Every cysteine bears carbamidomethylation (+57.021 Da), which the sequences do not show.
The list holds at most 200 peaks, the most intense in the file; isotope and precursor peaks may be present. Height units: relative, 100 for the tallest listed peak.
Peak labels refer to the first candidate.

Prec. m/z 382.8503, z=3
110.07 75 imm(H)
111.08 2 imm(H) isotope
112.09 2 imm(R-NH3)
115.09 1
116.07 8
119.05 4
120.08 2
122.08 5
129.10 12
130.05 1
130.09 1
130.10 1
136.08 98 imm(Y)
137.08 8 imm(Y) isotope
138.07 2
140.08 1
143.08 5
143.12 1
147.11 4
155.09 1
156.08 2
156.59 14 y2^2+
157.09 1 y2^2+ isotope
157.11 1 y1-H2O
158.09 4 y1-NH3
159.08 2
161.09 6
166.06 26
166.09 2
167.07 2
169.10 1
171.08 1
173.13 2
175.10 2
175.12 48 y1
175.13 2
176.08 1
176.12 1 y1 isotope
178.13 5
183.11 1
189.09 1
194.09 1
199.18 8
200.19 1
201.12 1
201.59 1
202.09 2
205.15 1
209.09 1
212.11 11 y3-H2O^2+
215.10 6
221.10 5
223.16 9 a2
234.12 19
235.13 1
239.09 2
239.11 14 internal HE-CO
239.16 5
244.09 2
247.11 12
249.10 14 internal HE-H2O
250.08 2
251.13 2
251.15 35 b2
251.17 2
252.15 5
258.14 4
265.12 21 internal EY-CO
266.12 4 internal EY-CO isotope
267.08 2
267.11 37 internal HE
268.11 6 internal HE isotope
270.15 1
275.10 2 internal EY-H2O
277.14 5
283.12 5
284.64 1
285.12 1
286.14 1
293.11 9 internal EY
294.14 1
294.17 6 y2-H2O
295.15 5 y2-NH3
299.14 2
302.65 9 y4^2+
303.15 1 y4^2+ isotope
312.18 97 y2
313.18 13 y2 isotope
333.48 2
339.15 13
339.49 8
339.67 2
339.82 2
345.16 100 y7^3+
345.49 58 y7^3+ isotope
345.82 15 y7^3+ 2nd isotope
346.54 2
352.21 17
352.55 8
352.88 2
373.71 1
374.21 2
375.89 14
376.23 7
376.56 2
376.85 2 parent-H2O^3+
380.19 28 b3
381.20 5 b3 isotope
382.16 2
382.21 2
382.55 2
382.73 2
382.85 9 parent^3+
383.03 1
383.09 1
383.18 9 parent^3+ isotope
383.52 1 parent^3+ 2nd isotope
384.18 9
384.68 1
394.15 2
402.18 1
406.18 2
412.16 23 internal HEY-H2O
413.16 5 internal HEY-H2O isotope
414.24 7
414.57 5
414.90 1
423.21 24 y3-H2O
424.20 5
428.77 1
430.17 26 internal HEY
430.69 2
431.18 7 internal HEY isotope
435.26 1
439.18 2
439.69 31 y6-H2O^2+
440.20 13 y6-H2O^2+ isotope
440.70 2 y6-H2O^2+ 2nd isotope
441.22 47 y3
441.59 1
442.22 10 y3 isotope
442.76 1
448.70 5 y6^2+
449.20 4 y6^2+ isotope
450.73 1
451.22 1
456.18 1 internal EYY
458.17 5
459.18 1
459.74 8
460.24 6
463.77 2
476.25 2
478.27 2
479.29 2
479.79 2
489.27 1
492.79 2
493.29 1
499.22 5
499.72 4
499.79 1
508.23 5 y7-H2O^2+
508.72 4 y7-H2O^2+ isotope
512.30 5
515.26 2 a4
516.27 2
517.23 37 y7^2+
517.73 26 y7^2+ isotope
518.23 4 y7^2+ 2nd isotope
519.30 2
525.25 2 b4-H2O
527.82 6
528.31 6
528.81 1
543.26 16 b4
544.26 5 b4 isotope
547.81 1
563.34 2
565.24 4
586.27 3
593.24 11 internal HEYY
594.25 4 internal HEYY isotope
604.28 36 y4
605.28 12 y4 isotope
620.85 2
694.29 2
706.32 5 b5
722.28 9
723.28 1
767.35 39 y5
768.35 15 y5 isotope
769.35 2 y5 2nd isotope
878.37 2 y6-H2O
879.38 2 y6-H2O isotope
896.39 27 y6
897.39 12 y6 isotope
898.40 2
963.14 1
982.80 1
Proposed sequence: IHEYYEHR (0.99)
Modified residues: none | Calculated monoisotopic mass: 1145.5254 Da | Share of listed intensity explained: 74% | Bonds covered: 7 of 7 | From protein: Potassium/sodium hyperpolarization-activated cyclic nucleotide-gated channel 3 (HCN3, Q9P1Z3) | Position in protein: 384-391 | Taxon: Homo sapiens | Measured neutral mass: 1145.529 Da | Stretches of unproven order: none

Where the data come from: Organism of origin: Homo sapiens. enzyme=trypsin. The fragments were produced by HCD.